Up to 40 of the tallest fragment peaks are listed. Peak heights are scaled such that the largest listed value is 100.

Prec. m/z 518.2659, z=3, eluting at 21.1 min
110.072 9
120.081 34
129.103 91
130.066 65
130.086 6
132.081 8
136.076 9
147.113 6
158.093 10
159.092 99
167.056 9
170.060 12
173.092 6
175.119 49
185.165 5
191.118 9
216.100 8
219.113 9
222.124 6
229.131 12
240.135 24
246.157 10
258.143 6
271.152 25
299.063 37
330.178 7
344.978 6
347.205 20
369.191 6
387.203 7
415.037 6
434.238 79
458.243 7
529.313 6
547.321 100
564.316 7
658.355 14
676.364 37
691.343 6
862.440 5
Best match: EKFATNWELSTAR
Confidence: 99%
Elemental formula: C69H105N19O22
Precursor error: +5.0 ppm
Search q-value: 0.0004
Taxon: Nitrospira moscoviensis
Measured neutral mass: 1551.776 Da
Residues the ladder does not order: E1-K2, F3-N6
Interpreted peaks:
120.081  immonium F
158.093  y1-NH3
159.092  immonium W
173.092  AT internal
175.119  y1
191.118  FA-CO internal
216.100  TN internal
219.113  FA internal
229.131  y2-NH3
240.135  b2-H2O
246.157  y2
258.143  b2
330.178  y3-NH3
347.205  y3
387.203  b3-H2O
434.238  y4
458.243  b4-H2O
529.313  y5-H2O
547.321  y5
658.355  y6-H2O
676.364  y6
691.343  b6
862.440  y7

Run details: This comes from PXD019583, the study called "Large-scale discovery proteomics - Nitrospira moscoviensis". Biological source: Nitrospira moscoviensis. The sample: strain: M-1; genome: NZ_CP011801.1; material: cells; medium: NOB mineral salts medium with nitrite; setting: membrane bioreactor, steady state; extract: membrane protein fraction (DDM solubilised). Proteins were subjected to digestion with trypsin. The instrument was Q Exactive.